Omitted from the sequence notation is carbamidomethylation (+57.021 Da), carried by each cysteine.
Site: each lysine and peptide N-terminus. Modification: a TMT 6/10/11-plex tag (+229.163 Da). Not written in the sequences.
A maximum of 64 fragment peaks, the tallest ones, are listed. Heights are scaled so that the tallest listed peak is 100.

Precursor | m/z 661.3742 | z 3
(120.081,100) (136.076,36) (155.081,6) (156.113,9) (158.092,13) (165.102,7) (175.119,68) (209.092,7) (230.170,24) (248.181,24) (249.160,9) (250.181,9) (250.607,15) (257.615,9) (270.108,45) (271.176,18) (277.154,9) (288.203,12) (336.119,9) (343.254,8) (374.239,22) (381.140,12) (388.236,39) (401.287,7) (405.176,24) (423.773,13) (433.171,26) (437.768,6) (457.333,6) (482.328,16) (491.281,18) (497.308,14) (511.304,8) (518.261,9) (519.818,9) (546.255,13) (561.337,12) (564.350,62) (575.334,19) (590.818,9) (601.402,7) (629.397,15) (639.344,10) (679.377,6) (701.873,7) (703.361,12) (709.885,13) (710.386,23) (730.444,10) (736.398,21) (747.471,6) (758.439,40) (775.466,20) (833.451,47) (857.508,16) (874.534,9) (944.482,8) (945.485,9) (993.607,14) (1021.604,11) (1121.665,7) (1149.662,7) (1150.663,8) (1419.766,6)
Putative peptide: LRFEVFQPGDYIIR - very strong, 99%
PTMs: only the fixed ones; Molecular formula: C91[13C]4H145N22[15N]O23; Explained intensity: 74%; Cleavages seen: 12 of 13; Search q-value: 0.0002; Order not fixed by the main ion series: F3-E4
Fragment assignments:
(120.081,100)(immonium F) (136.076,36)(immonium Y) (155.081,6)(int PG) (156.113,9)(none) (158.092,13)(y1-NH3) (165.102,7)(none) (175.119,68)(y1) (209.092,7)(none) (230.170,24)(cleaved tag) (248.181,24)(none) (249.160,9)(int YI-CO) (250.181,9)(b2++) (250.607,15)(none) (257.615,9)(none) (270.108,45)(int PGD) (271.176,18)(y2-NH3) (277.154,9)(int YI) (288.203,12)(y2) (336.119,9)(int GDY) (343.254,8)(b1) (374.239,22)(none) (381.140,12)(none) (388.236,39)(b4++) (401.287,7)(y3) (405.176,24)(none) (423.773,13)(none) (433.171,26)(int PGDY) (437.768,6)(b5++) (457.333,6)(none) (482.328,16)(b2-NH3) (491.281,18)(none) (497.308,14)(none) (511.304,8)(b6++) (518.261,9)(none) (519.818,9)(none) (546.255,13)(int PGDYI) (561.337,12)(none) (564.350,62)(y4) (575.334,19)(b7++) (590.818,9)(none) (601.402,7)(none) (629.397,15)(b3-NH3) (639.344,10)(none) (679.377,6)(y5) (701.873,7)(none) (703.361,12)(none) (709.885,13)(b10++) (710.386,23)(none) (730.444,10)(none) (736.398,21)(y6) (747.471,6)(a4) (758.439,40)(b4-NH3) (775.466,20)(b4) (833.451,47)(y7) (857.508,16)(b5-NH3) (874.534,9)(b5) (944.482,8)(y8-NH3) (945.485,9)(y8-NH3 isotope) (993.607,14)(a6) (1021.604,11)(b6) (1121.665,7)(a7) (1149.662,7)(b7) (1150.663,8)(b7 isotope) (1419.766,6)(none)

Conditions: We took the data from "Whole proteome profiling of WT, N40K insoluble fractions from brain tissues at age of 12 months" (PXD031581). Biological source: Mus musculus. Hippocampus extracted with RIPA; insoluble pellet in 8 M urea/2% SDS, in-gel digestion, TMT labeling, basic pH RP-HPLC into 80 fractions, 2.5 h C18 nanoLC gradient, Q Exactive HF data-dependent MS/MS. Conditions of this sample: run type: fraction series; material: hippocampus; time: 12 months of age; extract: RIPA-insoluble fraction (8 M urea, 2% SDS); tmt mix: wild type and N40K transgenic; fraction: 30. Protease for the digest: trypsin. Instrument: Q Exactive HF; fragmentation: HCD.